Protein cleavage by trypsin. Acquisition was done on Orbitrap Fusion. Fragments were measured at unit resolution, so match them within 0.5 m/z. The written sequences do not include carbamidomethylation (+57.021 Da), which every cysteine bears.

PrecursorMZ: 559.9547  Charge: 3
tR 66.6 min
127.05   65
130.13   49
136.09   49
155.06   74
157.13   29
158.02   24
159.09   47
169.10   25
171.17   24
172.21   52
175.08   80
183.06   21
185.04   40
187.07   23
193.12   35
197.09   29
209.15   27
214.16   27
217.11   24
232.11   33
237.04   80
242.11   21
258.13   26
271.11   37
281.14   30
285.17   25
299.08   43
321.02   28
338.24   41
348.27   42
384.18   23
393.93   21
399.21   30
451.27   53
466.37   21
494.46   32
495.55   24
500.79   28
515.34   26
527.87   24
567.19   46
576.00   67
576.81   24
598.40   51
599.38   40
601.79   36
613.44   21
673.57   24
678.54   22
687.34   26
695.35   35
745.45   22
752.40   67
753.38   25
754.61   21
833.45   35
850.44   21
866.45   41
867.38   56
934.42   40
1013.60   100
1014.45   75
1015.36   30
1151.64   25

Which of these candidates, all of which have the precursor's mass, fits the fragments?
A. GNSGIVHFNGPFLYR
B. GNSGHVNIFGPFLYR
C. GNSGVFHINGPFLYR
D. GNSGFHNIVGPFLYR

A

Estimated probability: 99%
Annotated peaks: imm. Y (136.09); b2-NH3 (155.06); y1-H2O (157.13); b2 (172.21); y1 (175.08); b3-NH3 (242.11); b4-NH3 (299.08); y2 (338.24); y5++ (348.27); y9+++ (384.18); y3 (451.27); y9++ (576.00); y4 (598.40); y5 (695.35); y6 (752.40); y6 isotope (753.38); y7 (866.45); y8 (1013.60); y8 isotope (1014.45)